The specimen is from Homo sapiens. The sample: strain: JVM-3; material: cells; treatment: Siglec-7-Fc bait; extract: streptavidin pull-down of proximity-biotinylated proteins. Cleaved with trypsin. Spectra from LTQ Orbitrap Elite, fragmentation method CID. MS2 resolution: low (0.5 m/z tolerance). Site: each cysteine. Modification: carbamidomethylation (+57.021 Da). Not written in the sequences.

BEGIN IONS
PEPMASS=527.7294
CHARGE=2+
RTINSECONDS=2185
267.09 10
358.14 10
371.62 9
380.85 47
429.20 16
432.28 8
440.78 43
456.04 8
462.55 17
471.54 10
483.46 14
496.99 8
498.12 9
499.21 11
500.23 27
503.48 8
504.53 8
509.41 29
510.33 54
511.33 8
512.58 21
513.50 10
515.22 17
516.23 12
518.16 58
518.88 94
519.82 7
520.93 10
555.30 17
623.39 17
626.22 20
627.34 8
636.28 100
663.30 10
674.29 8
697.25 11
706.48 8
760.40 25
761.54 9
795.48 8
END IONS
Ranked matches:
#1 [+27.9949]-DVDAAYMNK - 0.85
Modifications: formylation on the N-terminus
Elemental formula: C44H67N11O17S
Bond coverage: 4 of 8
Neutral mass: 1053.444 Da
Residues whose order the peaks leave open: D1-D3, M7-K9
Peak labels: 518.88 prec-H2O++, 500.23 b5, 626.22 y5, 555.30 y4, 429.20 b4, 697.25 y6, 358.14 b3, 663.30 b6, 627.34 y5 13C, 795.48 y7-NH3